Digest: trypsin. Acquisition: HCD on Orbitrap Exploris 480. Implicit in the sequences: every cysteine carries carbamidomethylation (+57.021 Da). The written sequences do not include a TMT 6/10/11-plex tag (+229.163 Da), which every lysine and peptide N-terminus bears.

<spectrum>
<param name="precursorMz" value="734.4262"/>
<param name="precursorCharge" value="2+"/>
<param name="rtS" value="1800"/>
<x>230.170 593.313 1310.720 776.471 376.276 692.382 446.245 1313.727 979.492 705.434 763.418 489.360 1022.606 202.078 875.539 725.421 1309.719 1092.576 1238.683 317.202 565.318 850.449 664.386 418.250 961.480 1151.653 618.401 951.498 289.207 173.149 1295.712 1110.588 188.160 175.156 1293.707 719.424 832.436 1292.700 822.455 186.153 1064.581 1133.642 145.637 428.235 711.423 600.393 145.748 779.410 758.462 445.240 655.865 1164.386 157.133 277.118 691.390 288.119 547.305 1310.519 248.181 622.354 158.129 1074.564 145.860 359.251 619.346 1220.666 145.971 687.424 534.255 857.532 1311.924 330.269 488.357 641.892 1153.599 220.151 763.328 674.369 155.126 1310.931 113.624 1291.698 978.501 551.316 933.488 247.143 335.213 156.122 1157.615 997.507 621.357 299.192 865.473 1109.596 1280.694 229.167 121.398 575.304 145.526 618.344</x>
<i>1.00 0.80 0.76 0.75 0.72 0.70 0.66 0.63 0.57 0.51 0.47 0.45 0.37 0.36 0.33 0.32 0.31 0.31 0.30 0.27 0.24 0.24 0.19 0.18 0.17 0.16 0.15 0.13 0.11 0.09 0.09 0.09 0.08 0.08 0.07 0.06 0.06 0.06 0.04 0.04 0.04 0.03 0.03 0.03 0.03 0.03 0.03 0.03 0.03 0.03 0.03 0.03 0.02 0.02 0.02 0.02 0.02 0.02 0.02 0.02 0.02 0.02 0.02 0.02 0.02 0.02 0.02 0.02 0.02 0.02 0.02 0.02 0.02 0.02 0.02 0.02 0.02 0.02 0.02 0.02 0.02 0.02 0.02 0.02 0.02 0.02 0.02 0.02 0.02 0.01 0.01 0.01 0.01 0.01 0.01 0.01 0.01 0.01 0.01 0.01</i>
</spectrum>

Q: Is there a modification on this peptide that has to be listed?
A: The answer is no.

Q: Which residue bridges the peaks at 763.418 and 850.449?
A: gap=87.031; residue=serine (S); residue mass=87.032

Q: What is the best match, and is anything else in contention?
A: SEFVASEIK - 99%

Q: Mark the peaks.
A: 230.170 [intact tag] | 247.143 [internal-FV] | 277.118 [internal-EF] | 288.119 [internal-ASE] | 289.207 [a1] | 317.202 [b1] | 359.251 [y1-NH3] | 376.276 [y1] | 418.250 [a2] | 428.235 [b2-H2O] | 446.245 [b2] | 489.360 [y2] | 565.318 [a3] | 575.304 [b3-H2O] | 593.313 [b3] | 600.393 [y3-H2O] | 618.401 [y3] | 664.386 [a4] | 674.369 [b4-H2O] | 687.424 [y4-H2O] | 692.382 [b4] | 705.434 [y4] | 725.421 [p-H2O^2] | 758.462 [y5-H2O] | 763.418 [b5] | 776.471 [y5] | 822.455 [a6] | 832.436 [b6-H2O] | 850.449 [b6] | 857.532 [y6-H2O] | 875.539 [y6] | 951.498 [a7] | 961.480 [b7-H2O] | 979.492 [b7] | 1022.606 [y7] | 1064.581 [a8] | 1074.564 [b8-H2O] | 1092.576 [b8] | 1133.642 [y8-H2O] | 1151.653 [y8]

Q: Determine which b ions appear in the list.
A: b1, b2, b3, b4, b5, b6, b7 and b8.

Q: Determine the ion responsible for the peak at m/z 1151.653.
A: The m/z 1151.653 peak is y8, meaning the last 8 residues (EFVASEIK), charge 1+.

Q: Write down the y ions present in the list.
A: y1, y2, y3, y4, y5, y6, y7 and y8.